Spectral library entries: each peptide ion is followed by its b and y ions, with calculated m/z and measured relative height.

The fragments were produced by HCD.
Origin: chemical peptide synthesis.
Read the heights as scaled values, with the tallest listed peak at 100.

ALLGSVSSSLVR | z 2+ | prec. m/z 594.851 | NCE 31
175.119	5	y1+
185.128	46	b2+
274.187	3	y2+
298.213	9	b3+
355.234	4	b4+
442.266	3	b5+
474.303	4	y4+
502.790	10	y10++
561.336	14	y5+
648.367	62	y6+
747.436	25	y7+
834.468	25	y8+
891.489	100	y9+
1004.573	41	y10+

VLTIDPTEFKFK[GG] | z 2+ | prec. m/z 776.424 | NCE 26
213.160	15	b2+
261.156	9	y1+
314.207	23	b3+
408.224	6	y2+
427.292	6	b4+
505.769	14	y7++
536.319	8	y3+
542.318	22	b5+
563.282	6	y8++
670.348	12	y10++
683.388	8	y4+
812.430	8	y5+
1010.531	100	y7+
1125.557	62	y8+
1238.642	16	y9+
1339.689	15	y10+

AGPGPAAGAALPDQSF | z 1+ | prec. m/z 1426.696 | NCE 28
283.140	2	b4+
380.193	10	b5+
381.177	1	y3+
451.230	17	b6+
522.267	20	b7+
579.289	11	b8+
593.257	42	y5+
650.326	25	b9+
721.363	40	b10+
834.447	100	b11+
848.415	2	y8+
905.436	7	y9+
931.500	3	b12+
976.473	4	y10+
1046.526	6	b13+
1144.563	8	y12+
1174.585	6	b14+
1201.585	2	y13+
1261.617	5	b15+
1298.638	26	y14+
1355.659	3	y15+

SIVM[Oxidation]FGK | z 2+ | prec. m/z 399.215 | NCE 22
201.123	30	b2+
204.134	2	y2+
299.157	7	y5++
300.192	2	b3+
351.203	7	y3+
355.699	4	y6++
498.238	12	y4+
597.307	100	y5+
710.391	1	y6+

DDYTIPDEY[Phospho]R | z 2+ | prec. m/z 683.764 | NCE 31
175.119	10	y1+
231.061	6	b2+
380.139	4	y5++
394.124	7	b3+
418.149	8	y2+
495.172	11	b4+
547.191	9	y3+
662.218	4	y4+
759.271	100	y5+
872.355	11	y6+
973.403	9	y7+
1136.466	1	y8+